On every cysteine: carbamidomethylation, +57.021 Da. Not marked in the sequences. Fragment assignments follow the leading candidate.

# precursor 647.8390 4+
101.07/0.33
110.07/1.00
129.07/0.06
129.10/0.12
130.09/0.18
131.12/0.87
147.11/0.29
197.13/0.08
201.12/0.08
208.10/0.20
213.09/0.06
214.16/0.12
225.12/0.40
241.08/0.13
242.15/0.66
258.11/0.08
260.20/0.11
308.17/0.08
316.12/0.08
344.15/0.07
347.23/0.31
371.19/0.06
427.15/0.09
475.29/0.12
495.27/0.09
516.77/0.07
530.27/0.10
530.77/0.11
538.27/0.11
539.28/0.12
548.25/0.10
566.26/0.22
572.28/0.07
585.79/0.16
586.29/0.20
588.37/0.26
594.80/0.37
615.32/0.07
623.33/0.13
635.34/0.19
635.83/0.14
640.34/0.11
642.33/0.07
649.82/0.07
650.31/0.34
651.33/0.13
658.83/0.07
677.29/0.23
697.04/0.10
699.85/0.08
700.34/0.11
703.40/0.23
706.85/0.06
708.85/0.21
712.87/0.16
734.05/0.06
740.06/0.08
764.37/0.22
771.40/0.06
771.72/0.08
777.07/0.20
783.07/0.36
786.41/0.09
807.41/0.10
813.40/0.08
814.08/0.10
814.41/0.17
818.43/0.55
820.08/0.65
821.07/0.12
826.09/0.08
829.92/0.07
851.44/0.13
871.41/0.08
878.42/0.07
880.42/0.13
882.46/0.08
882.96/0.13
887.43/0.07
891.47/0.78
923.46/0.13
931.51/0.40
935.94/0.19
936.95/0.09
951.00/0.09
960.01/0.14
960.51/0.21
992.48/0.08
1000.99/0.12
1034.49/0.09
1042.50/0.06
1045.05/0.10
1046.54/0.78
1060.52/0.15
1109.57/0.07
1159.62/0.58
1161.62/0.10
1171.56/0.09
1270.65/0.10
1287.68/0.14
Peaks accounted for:
m/z 147.11: y1
m/z 260.20: y2
m/z 347.23: y3
m/z 475.29: y4
m/z 588.37: y5
m/z 703.40: y6
m/z 818.43: y7
m/z 931.51: y8
m/z 1046.54: y9
m/z 1159.62: y10
m/z 1287.68: y11
m/z 712.87: y12++
m/z 786.41: y13++
m/z 891.47: y15++
m/z 960.01: y16++
m/z 640.34: y16+++
m/z 1045.05: y18++
m/z 697.04: y18+++
m/z 1109.57: y19++
m/z 740.06: y19+++
m/z 783.07: y20+++
m/z 242.15: b2
m/z 371.19: b3
m/z 807.41: b7
m/z 651.33: b11++
m/z 1000.99: b17++
m/z 129.10: y1-H2O
m/z 130.09: y1-NH3
m/z 1270.65: y11-NH3
m/z 635.34: y11-H2O++
m/z 635.83: y11-NH3++
m/z 882.46: y15-H2O++
m/z 882.96: y15-NH3++
m/z 951.00: y16-H2O++
m/z 225.12: b2-NH3
m/z 887.43: b8-NH3
m/z 642.33: b11-H2O++
m/z 706.85: b12-NH3++
m/z 992.48: b17-NH3++
m/z 214.16: a2
m/z 201.12: int. SI
m/z 258.11: int. QE
m/z 308.17: int. GLH
m/z 316.12: int. EEG
m/z 344.15: int. DID
m/z 495.27: int. HPLF
m/z 623.33: int. PLFHQ
m/z 101.07: Q immonium
m/z 110.07: H immonium
m/z 960.51: y16++ 13C
ID: LQEEGLHPLFHQLDIDDLQSIK (99%)
Mods: none
Molecular formula: C116H182N30O37
Error: -0.5 ppm
Bonds covered: 18 of 21
Stretches of unproven order: L1-Q2, G5-L6, P8-L9

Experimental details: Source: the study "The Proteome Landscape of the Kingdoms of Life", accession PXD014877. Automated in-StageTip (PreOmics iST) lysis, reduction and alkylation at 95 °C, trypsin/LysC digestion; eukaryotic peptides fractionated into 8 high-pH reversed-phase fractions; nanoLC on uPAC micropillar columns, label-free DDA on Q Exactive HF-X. The sample: organism: Gallus gallus; fraction: high-pH fraction 7. Digestion protease: trypsin. Fragmentation: HCD.